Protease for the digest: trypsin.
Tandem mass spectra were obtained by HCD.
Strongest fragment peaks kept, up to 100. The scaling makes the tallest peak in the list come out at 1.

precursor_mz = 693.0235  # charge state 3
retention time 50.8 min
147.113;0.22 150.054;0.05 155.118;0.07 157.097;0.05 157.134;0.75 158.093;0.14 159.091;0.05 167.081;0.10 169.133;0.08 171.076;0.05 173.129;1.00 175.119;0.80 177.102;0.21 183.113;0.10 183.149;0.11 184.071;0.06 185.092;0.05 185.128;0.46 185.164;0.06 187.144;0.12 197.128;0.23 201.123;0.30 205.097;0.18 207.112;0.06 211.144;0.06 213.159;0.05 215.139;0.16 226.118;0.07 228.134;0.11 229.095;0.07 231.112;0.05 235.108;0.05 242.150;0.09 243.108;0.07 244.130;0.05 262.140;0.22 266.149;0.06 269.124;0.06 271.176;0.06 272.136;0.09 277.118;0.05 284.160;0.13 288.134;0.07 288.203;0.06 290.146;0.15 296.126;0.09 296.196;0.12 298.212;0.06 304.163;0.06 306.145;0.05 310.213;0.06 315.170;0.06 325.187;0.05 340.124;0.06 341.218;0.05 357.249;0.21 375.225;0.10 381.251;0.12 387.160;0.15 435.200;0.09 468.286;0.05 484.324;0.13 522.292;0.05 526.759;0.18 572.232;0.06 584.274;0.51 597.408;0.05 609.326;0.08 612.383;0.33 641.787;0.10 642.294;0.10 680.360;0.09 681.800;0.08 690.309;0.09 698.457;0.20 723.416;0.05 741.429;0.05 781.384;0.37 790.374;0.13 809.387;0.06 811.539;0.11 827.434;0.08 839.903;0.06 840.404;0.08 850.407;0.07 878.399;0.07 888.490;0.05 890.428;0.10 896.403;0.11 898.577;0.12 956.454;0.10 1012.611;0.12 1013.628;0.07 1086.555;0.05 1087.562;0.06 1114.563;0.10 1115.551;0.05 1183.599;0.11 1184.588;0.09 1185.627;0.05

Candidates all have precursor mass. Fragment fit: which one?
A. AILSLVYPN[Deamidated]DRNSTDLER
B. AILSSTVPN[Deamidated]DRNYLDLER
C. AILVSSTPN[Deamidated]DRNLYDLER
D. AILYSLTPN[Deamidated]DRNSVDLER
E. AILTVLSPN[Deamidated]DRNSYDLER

E - AILTVLSPN[Deamidated]DRNSYDLER. Matched b and y ion counts: 8 for A, 5 for B, 5 for C, 6 for D and 12 for E.

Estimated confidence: firm, 99%
Interpreted peaks: 175.12 y1, 304.16 y2, 896.40 y7, 526.76 y8++, 584.27 y9++, 641.79 y10++, 690.31 y11++, 790.37 y13++, 839.90 y14++, 890.43 y15++, 185.13 b2, 298.21 b3, 158.09 y1-NH3, 878.40 y7-H2O, 681.80 y11-NH3++, 381.25 b4-H2O, 157.13 a2, 387.16 int. N[Deamidated]DR, 642.29 y10++ M+1, 840.40 y14++ M+1